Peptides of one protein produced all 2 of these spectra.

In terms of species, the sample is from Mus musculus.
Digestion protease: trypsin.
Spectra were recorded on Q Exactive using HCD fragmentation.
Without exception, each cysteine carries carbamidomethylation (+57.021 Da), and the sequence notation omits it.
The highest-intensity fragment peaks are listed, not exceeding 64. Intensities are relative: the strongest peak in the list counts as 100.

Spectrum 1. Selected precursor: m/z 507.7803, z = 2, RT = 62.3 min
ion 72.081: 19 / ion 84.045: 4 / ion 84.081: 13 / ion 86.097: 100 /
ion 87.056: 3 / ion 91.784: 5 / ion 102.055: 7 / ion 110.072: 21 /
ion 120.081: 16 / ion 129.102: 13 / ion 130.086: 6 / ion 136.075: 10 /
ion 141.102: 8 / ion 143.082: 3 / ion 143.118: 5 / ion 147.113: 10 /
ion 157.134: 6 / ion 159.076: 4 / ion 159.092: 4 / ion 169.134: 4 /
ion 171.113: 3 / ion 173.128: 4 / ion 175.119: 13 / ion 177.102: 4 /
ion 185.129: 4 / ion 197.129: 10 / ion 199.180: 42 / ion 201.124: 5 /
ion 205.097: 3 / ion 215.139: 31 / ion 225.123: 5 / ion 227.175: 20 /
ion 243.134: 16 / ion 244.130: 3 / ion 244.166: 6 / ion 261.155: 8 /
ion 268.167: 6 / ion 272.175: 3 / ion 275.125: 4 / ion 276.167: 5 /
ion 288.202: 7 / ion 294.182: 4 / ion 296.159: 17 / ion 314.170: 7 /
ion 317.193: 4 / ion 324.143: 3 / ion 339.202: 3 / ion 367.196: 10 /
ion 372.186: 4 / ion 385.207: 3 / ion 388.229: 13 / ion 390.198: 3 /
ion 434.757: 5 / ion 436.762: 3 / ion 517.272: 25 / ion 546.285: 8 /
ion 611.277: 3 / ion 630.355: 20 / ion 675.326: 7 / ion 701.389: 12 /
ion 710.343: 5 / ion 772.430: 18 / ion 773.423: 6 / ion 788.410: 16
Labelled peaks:
175.12 y1
317.19 y3
388.23 y4
517.27 y5
630.36 y6
701.39 y7
772.43 y8
243.13 b2
314.17 b3
385.21 b4
225.12 b2-H2O
296.16 b3-H2O
367.20 b4-H2O
102.06 a1
215.14 a2
143.08 internal AA
157.13 internal LA-CO
185.13 internal LA
84.05 imm E-H2O
86.10 imm L/I
Proposed peptides:
1. ELAALEAAAR - near certain, 99%

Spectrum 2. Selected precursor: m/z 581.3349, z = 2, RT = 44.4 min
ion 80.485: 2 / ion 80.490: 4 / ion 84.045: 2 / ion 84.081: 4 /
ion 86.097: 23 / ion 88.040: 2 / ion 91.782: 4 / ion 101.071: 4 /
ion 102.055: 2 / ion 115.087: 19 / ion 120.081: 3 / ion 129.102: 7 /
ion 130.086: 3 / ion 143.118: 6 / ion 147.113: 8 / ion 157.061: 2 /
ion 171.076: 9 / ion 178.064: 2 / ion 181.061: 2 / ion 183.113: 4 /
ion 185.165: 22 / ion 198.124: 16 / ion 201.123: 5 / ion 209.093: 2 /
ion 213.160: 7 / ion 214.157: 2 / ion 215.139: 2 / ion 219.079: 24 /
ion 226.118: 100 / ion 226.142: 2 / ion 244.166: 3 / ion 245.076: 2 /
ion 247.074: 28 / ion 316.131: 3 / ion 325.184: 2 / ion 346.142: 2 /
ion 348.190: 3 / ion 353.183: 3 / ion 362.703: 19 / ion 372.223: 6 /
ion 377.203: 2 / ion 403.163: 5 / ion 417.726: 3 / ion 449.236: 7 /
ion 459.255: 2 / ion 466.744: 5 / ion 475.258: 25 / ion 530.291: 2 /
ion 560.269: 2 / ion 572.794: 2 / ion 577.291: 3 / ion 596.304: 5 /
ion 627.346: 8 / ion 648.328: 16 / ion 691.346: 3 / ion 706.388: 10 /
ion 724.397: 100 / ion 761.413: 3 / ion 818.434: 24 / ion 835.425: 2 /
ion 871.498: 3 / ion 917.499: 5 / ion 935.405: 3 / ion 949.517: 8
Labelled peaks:
147.11 y1
372.22 y3
530.29 y5
627.35 y6
724.40 y7
362.70 y7²⁺
949.52 y9
475.26 y9²⁺
213.16 b2
129.10 y1-H2O
130.09 y1-NH3
706.39 y7-H2O
835.43 y8-NH3
417.73 y8-H2O²⁺
466.74 y9-NH3²⁺
185.17 a2
198.12 internal PQ-CO
226.12 internal PQ
353.18 internal PPGT
84.05 imm Q-NH3
84.08 imm K-NH3
86.10 imm L/I
101.07 imm Q
Proposed peptides:
1. VLPQPPGTPQK - near certain, 99%

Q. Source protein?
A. Cyclic nucleotide-gated channel beta-1 (Cngb1, E1AZ71).

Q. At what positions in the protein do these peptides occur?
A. VLPQPPGTPQK (8-18), ELAALEAAAR (1214-1223).

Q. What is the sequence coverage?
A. 21/1325 residues (2%).